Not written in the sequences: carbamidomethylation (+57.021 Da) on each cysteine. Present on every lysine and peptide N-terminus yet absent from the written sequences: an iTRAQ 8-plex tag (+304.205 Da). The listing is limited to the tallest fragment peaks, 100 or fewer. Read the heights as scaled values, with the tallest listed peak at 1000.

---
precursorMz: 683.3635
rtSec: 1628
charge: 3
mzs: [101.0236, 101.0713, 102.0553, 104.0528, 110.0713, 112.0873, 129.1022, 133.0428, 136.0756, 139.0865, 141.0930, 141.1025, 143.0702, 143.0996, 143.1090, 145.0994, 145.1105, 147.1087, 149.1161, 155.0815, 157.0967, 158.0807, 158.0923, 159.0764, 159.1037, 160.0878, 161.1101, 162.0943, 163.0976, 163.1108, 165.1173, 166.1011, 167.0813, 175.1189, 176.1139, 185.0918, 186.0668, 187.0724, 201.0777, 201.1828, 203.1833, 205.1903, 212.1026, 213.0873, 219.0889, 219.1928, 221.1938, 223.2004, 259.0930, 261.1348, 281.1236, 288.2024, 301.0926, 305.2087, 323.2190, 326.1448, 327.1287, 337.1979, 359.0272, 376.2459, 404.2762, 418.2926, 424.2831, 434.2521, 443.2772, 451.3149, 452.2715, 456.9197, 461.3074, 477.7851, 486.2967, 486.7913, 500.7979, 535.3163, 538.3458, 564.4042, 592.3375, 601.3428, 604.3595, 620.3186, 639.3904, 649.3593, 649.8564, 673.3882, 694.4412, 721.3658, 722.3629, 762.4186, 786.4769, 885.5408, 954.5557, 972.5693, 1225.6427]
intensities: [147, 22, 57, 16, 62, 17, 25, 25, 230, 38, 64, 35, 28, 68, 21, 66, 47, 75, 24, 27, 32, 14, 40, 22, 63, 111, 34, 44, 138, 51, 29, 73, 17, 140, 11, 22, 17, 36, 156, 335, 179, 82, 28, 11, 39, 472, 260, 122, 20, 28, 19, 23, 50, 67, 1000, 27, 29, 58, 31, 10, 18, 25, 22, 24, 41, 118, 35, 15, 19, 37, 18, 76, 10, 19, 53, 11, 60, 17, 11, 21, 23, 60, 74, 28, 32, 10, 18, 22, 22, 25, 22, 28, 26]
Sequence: EVATGFECGVGVSK, probability 90%
Modifications: only the fixed ones
Formula: C75[13C]14H146N22[15N]2O28S
Calculated mass: 2047.0870 Da
Error: -8.9 ppm
Cleavages seen: 6 of 13
Protein match: Translation initiation factor IF-2 (infB, B0JU67)
Neutral mass: 2047.069 Da
Assigned peaks:
451.3149: y_1 +K
538.3458: y_2 +S
694.4412: y_4 +GV
434.2521: b_1 +E
604.3595: b_3 +VA
762.4186: b_5 +TG
102.0553: immonium E
133.0428: immonium C(cam)
305.2087: intact tag

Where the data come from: The sample is from Microcystis aeruginosa. Conditions of this sample: strain: FACHB-905; material: cells; medium: BG-11 with varied phosphorus; time: 7 days; mixed conditions: phosphorus 5.4 mg/L (2 replicates), 0.054 mg/L (3 replicates), 0 mg/L (3 replicates); fraction: SCX fraction 10. The protease here was trypsin. Acquired on Q Exactive HF with HCD.